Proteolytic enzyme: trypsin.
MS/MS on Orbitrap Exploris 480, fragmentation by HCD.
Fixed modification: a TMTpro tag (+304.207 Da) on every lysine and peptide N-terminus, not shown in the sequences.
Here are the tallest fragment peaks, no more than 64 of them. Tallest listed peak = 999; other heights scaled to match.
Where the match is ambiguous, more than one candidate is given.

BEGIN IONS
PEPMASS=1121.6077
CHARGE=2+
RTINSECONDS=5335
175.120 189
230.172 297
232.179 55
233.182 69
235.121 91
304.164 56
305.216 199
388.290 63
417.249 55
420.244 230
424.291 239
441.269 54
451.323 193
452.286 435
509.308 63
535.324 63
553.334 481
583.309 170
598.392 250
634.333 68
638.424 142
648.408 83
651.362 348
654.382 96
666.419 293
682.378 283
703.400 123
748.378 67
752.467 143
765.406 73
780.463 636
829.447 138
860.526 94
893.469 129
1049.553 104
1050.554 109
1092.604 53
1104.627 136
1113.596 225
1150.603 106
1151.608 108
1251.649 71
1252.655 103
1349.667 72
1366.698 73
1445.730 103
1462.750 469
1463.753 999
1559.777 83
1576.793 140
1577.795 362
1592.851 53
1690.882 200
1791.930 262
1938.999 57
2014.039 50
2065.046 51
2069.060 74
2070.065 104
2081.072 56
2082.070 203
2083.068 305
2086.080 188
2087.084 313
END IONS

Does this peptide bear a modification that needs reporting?
None.

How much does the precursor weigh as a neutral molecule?
2241.201 Da, from (m/z − 1.00728) × 2.

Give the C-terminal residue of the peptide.
R = arginine.

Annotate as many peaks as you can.
y1 175.12; int(PH) 235.12; y2 304.16; tag ion 305.22; y3 417.25; a1 424.29; b1 452.29; b2-H2O 535.32; b2 553.33; y5-NH3 634.33; a3 638.42; b3-H2O 648.41; y5 651.36; b3 666.42; y6-NH3 748.38; a4 752.47; y6 765.41; b4 780.46; y7 893.47; y9 1049.55; y9 13C 1050.55; b7 1092.60; y10 1150.60; y10 13C 1151.61; y11 1251.65; y11 13C 1252.66; y13-NH3 1445.73; y13 1462.75; y14-NH3 1559.78; y14 1576.79

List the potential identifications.
FTLNPNTTGVQNPHIER
P(correct): 0.99

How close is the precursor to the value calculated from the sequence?
m/z (calc) = 1121.5986; error = +8.1 ppm.

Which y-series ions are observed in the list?
y1, y2, y3, y5, y6, y7, y9, y10, y11, y13 and y14.